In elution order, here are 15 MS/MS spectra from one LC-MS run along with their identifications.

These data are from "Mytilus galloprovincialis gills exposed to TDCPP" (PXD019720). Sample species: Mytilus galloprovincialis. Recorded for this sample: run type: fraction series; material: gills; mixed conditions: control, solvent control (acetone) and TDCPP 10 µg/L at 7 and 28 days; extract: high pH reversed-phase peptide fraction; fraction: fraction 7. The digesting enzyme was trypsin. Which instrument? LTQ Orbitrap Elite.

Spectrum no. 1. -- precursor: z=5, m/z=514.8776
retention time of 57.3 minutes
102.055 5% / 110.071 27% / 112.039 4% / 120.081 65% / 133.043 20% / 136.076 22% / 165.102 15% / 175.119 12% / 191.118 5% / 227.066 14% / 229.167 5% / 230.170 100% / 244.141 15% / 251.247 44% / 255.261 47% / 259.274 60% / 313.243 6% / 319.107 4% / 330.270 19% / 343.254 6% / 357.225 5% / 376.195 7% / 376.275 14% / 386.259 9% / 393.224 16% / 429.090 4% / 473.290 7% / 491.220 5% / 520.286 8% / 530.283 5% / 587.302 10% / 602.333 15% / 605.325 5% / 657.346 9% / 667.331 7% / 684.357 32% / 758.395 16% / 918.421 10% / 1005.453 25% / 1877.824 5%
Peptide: (+42.01)-SDK(+229.16)C(+57.02)YK(+229.16)C(+57.02)SK(+229.16)PGHFAR - highly likely, 90%
Fragment annotation: 230.170 [whole tag], 120.081 [imm. F], 684.357 [y6], 110.071 [imm. H], 136.076 [imm. Y], 133.043 [imm. C(cam)], 393.224 [y3], 602.333 [b3], 227.066 [b2-18], 175.119 [y1], 587.302 [y5], 376.195 [y3-17], 667.331 [y6-17], 102.055 [a1], 605.325 [int(K(+229.16)C(+57.02)S)], 530.283 [y4]

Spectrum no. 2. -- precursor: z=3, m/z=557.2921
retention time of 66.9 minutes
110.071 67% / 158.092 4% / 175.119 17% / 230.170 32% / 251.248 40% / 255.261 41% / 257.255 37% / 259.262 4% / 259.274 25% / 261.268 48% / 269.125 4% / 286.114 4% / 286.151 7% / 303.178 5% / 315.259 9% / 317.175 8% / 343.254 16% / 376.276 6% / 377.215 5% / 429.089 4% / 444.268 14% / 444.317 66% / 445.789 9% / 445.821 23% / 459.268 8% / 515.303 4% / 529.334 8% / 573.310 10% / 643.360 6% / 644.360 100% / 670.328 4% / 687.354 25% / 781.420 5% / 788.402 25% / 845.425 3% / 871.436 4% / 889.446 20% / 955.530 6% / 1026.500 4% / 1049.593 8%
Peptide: (+229.16)-IWDHTTNNGVQR - almost certain, 99%
Fragment annotation: 644.360 [b3], 110.071 [imm. H], 230.170 [whole tag], 788.402 [y7], 687.354 [y6], 889.446 [y8], 175.119 [y1], 343.254 [b1], 573.310 [y5], 315.259 [a1], 529.334 [b2], 459.268 [y4], 286.151 [y2-17], 781.420 [b4], 303.178 [y2], 158.092 [y1-17], 1026.500 [y9], 670.328 [y6-17], 871.436 [y8-18], 286.114 [int(NNG)]

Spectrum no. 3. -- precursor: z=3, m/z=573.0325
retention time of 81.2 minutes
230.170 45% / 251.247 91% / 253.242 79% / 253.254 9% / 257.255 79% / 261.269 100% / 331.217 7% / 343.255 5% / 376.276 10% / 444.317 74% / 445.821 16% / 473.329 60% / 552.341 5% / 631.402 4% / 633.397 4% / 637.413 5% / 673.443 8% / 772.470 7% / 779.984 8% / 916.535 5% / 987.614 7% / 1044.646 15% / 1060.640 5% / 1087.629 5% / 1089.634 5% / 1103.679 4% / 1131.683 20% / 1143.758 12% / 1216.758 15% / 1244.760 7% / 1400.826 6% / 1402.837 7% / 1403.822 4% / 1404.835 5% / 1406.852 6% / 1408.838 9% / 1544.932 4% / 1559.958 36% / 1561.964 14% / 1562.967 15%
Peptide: (+229.16)-TLK(+229.16)ENSLPK(+229.16) - almost certain, 99%
Fragment annotation: 473.329 [y2], 230.170 [whole tag], 1131.683 [b6], 1044.646 [b5], 376.276 [y1], 673.443 [y4], 1244.760 [b7], 331.217 [b1], 916.535 [y6], 1103.679 [a6]

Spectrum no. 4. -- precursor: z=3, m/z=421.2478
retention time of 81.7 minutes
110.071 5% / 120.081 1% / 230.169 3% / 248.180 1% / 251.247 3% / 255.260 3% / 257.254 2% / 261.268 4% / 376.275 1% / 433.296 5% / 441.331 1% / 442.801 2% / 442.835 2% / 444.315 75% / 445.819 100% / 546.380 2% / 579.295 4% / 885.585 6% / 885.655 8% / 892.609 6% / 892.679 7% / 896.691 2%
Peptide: (+229.16)-FSDHGLK(+229.16) - highly likely, 90%
Fragment annotation: 110.071 [imm. H], 579.295 [b3], 230.169 [whole tag], 546.380 [y3], 376.275 [y1], 120.081 [imm. F]

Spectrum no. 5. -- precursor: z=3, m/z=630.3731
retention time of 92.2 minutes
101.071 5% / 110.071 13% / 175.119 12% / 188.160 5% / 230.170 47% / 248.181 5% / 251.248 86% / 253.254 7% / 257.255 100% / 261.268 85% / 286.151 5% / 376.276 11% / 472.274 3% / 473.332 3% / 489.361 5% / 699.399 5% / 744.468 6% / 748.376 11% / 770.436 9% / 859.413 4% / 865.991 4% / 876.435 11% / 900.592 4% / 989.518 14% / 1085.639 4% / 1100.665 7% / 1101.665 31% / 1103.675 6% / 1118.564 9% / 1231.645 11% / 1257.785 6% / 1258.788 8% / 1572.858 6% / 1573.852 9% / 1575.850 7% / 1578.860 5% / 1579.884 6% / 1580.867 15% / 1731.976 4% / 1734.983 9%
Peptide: (+229.16)-AK(+229.16)LEIQSQMVQR - highly likely, 90%
Fragment annotation: 230.170 [whole tag], 989.518 [y8], 175.119 [y1], 1231.645 [y10], 876.435 [y7], 748.376 [y6], 1118.564 [y9], 101.071 [imm. Q], 286.151 [y2-17], 859.413 [y7-17], 900.592 [b4]

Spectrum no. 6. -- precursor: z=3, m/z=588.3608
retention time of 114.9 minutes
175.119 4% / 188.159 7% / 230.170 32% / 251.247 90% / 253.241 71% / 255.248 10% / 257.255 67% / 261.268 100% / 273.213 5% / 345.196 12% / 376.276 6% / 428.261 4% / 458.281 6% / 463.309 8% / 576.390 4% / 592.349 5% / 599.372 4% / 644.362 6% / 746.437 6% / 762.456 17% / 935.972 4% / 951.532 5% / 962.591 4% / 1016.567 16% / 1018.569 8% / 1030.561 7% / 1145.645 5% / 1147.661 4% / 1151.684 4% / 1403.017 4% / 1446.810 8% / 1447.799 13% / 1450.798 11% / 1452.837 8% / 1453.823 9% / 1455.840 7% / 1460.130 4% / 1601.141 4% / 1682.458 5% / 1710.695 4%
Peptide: (+229.16)-DIWK(+229.16)GEISK(+229.16) - highly likely, 90%
Fragment annotation: 230.170 [whole tag], 762.456 [y5], 345.196 [b1], 463.309 [y2], 376.276 [y1], 458.281 [b2], 644.362 [b3], 576.390 [y3]

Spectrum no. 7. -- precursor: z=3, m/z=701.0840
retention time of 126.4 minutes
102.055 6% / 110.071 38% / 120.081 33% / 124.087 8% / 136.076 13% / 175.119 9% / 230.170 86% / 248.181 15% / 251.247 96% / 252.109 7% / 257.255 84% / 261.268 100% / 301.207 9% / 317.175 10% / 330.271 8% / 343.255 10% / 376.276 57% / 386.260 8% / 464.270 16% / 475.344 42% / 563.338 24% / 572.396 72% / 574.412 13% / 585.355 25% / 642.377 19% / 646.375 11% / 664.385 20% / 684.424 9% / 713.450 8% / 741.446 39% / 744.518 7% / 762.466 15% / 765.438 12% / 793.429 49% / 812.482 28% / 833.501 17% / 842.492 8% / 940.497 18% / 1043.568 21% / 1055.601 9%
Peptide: (+229.16)-IQNGVTSNVNTGLVVK(+229.16) - almost certain, 99%
Fragment annotation: 230.170 [whole tag], 376.276 [y1], 475.344 [y2], 741.446 [b5], 585.355 [b3], 1043.568 [b8], 642.377 [b4], 574.412 [y3], 343.255 [b1], 713.450 [a5], 842.492 [b6], 744.518 [y5]
Another precursor seems to contribute: (+229.16)-AYVTEFQTLK(+229.16)PQHNLPVK(+229.16), 4+, precursor 700.91. Ions: 464.270 [b2], 563.338 [b3], 572.396 [y3], 664.385 [b4], 793.429 [b5], 940.497 [b6]

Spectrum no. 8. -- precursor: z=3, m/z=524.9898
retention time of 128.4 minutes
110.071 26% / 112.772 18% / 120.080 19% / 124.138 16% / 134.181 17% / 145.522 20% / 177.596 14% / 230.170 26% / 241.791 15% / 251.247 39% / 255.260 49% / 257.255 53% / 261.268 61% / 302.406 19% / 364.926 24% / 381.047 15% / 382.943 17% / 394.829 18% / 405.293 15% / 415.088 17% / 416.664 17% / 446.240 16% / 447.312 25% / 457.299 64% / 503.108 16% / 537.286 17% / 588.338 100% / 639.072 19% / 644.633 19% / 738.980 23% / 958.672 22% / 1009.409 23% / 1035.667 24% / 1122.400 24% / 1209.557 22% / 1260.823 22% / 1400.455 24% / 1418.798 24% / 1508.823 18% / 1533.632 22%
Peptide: (+229.16)-GAVMPITNIAK(+229.16) - highly likely, 90%
Fragment annotation: 588.338 [b4], 457.299 [b3], 230.170 [whole tag], 447.312 [y2]

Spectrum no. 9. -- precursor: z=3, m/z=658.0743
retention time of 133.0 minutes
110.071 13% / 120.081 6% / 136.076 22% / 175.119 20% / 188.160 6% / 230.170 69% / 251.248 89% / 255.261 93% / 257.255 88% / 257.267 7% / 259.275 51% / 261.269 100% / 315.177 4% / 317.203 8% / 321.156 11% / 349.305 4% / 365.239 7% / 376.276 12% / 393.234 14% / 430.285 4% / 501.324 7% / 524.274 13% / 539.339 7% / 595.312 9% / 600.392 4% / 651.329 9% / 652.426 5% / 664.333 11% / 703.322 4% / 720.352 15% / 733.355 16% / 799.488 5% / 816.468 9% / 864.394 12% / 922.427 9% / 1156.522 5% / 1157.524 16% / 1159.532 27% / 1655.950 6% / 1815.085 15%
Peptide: (+229.16)-SIAVTDK(+229.16)FIYK(+229.16) - highly likely, 90%
Fragment annotation: 230.170 [whole tag], 136.076 [imm. Y], 376.276 [y1], 816.468 [b6], 317.203 [b1], 501.324 [b3], 539.339 [y2], 120.081 [imm. F], 799.488 [y4], 652.426 [y3], 600.392 [b4], 430.285 [b2]

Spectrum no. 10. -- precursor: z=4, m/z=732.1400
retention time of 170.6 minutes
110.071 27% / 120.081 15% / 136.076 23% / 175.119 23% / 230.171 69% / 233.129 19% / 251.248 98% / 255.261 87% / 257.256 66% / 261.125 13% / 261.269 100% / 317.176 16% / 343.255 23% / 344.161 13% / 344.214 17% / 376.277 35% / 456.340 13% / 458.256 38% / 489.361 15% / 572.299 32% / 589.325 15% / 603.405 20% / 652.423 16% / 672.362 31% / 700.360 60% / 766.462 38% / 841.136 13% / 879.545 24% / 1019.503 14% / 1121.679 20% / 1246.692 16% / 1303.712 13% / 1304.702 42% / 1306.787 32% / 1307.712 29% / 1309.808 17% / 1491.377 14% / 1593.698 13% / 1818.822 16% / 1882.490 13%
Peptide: (+229.16)-GGNNQPYTLMVLYNDHIYNLK(+229.16) - highly likely, 90%
Fragment annotation: 230.171 [whole tag], 700.360 [b5], 766.462 [y4], 458.256 [b3], 376.277 [y1], 572.299 [b4], 672.362 [a5], 110.071 [imm. H], 879.545 [y5], 136.076 [imm. Y], 603.405 [y3], 344.214 [b2], 489.361 [y2]

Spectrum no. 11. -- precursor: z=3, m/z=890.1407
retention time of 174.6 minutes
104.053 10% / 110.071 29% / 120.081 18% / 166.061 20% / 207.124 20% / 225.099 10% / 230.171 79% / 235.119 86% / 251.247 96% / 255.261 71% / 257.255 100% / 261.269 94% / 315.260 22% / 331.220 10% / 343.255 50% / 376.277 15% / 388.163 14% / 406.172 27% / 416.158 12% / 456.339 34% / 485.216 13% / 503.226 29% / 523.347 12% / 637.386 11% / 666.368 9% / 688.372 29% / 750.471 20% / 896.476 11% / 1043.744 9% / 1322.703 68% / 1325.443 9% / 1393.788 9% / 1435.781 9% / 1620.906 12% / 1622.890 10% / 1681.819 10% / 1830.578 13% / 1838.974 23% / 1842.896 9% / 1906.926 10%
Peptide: (+229.16)-TLEDYK(+229.16)NAVTMNTLLPHSY - highly likely, 90%
Fragment annotation: 230.171 [whole tag], 688.372 [b4], 110.071 [imm. H], 503.226 [y4], 406.172 [y3], 1838.974 [b12], 388.163 [y3-18], 485.216 [y4-18], 331.220 [b1], 104.053 [imm. M]

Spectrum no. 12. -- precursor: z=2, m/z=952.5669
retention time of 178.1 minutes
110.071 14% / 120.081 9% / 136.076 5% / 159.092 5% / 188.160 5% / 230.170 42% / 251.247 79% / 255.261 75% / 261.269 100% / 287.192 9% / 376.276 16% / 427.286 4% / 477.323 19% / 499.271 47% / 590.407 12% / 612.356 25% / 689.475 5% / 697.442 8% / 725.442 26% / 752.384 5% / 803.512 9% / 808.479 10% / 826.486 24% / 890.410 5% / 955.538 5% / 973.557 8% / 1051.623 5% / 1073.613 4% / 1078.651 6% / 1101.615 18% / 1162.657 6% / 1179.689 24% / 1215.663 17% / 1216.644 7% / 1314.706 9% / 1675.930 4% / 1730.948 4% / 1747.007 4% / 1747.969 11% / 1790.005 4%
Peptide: (+229.16)-GPDLLTFQNVITK(+229.16) - almost certain, 99%
Fragment annotation: 499.271 [b3], 230.170 [whole tag], 725.442 [b5], 612.356 [b4], 826.486 [b6], 1179.689 [y8], 477.323 [y2], 1101.615 [b8], 1215.663 [b9], 376.276 [y1], 590.407 [y3], 808.479 [b6-18], 803.512 [y5], 287.192 [b1], 120.081 [imm. F], 697.442 [a5], 973.557 [b7], 1078.651 [y7], 1162.657 [y8-17], 955.538 [b7-18], 689.475 [y4], 1073.613 [a8]

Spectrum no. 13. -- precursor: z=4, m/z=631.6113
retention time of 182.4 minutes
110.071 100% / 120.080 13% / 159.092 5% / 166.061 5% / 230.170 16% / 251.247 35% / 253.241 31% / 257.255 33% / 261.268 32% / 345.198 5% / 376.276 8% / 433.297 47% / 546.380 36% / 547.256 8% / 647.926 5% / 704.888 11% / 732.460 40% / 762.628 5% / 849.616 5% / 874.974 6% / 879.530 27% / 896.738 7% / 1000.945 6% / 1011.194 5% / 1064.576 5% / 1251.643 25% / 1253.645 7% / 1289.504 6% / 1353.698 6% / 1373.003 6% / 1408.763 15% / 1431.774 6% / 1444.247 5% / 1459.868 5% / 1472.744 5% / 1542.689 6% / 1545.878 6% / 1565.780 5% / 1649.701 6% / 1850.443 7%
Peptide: (+229.16)-DSDK(+229.16)LLYDVHFWIGK(+229.16) - almost certain, 99%
Fragment annotation: 110.071 [imm. H], 433.297 [y2], 732.460 [y4], 546.380 [y3], 879.530 [y5], 230.170 [whole tag], 1408.763 [b8], 120.080 [imm. F], 704.888 [b8(2+)], 547.256 [b3], 376.276 [y1], 159.092 [imm. W], 345.198 [b1]

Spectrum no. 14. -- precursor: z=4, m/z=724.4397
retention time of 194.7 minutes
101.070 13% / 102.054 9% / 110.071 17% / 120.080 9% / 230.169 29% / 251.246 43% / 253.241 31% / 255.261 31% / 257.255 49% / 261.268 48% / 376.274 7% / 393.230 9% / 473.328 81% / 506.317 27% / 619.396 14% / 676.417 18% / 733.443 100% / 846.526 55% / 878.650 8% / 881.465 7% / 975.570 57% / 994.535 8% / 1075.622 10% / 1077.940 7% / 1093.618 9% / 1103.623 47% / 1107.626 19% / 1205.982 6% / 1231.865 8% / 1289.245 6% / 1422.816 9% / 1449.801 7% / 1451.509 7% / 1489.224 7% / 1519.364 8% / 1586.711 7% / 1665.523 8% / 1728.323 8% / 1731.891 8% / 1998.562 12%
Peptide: (+229.16)-YLLGGLEQLVGVHK(+229.16)DDLLPK(+229.16) - almost certain, 99%
Fragment annotation: 733.443 [b5], 473.328 [y2], 975.570 [b7], 846.526 [b6], 1103.623 [b8], 230.169 [whole tag], 506.317 [b2], 676.417 [b4], 110.071 [imm. H], 619.396 [b3], 101.070 [imm. Q], 102.054 [imm. E], 393.230 [b1], 376.274 [y1]

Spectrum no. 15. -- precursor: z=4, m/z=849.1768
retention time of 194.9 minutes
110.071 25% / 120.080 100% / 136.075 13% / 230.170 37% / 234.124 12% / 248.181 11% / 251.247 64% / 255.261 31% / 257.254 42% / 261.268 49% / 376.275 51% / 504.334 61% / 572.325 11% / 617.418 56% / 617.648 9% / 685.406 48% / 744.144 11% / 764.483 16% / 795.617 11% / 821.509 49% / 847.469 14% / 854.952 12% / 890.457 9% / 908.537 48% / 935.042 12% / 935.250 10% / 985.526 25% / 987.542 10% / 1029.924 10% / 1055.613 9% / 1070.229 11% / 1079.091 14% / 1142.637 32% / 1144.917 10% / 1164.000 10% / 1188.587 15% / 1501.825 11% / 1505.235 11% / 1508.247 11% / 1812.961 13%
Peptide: (+229.16)-VNEIYHSDGTLLDGSNFC(+57.02)SFSGFLQK(+229.16) - highly likely, 90%
Fragment annotation: 120.080 [imm. F], 504.334 [y2], 617.418 [y3], 376.275 [y1], 821.509 [y5], 908.537 [y6], 685.406 [b4], 230.170 [whole tag], 1142.637 [y8], 110.071 [imm. H], 985.526 [b6], 764.483 [y4], 136.075 [imm. Y], 572.325 [b3], 1055.613 [y7]